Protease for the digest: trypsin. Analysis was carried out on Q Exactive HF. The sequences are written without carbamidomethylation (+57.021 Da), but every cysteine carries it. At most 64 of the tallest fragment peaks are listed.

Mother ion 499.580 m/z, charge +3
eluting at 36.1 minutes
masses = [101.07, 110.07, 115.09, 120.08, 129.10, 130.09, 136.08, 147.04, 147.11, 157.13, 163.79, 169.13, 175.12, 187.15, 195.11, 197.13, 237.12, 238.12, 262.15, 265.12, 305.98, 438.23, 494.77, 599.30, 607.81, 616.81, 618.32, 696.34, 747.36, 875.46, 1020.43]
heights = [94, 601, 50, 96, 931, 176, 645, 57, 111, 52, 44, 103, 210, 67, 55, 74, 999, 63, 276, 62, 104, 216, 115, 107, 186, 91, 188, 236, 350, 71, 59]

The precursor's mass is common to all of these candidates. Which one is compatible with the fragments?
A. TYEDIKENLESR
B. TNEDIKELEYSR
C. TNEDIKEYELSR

A - TYEDIKENLESR.

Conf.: very high
Annotation: 136.08 imm Y, 175.12 y1, 237.12 a2, 262.15 y2, 265.12 b2, 438.23 y7++, 494.77 y8++, 607.81 y10-H2O++, 616.81 y10++, 618.32 y5, 747.36 y6, 875.46 y7